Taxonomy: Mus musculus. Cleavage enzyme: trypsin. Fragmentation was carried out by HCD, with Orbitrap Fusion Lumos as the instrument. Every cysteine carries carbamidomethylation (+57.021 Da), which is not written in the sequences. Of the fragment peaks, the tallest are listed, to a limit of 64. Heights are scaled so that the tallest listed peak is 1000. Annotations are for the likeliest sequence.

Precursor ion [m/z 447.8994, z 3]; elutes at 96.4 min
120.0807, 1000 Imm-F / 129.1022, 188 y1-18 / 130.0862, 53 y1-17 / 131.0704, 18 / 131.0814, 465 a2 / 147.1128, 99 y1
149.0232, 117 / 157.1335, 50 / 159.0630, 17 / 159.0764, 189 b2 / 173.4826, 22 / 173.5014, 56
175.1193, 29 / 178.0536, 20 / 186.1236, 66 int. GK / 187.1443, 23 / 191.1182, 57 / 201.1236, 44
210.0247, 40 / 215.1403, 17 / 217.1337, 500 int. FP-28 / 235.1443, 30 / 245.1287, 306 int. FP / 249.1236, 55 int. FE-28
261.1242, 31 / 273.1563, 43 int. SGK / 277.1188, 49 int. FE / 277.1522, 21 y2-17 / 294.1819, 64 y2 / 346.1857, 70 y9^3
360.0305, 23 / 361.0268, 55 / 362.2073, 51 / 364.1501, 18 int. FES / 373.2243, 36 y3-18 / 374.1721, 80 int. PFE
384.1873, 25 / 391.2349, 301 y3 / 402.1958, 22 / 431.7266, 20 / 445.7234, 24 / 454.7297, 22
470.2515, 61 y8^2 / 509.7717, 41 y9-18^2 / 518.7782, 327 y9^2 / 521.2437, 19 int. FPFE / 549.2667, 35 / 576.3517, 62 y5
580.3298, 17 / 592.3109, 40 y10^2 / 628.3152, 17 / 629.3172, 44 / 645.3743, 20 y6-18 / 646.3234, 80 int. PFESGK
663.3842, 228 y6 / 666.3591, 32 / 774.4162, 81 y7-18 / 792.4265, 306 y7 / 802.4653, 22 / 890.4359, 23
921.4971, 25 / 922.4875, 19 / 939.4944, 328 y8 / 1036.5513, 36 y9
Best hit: SAFPFESGKPFK
P(correct): 99%
PTMs: none
Monoisotopic mass: 1340.6765 Da
Error: -0.1 ppm
Cleavages seen: 9 of 11
Protein: Galectin-3 (Lgals3, P16110)
Position in protein: 202-213
Taxon: Mus musculus
Peptide ends: one end was not made by the enzyme
Order not fixed by the main ion series: S1-A2, G8-K9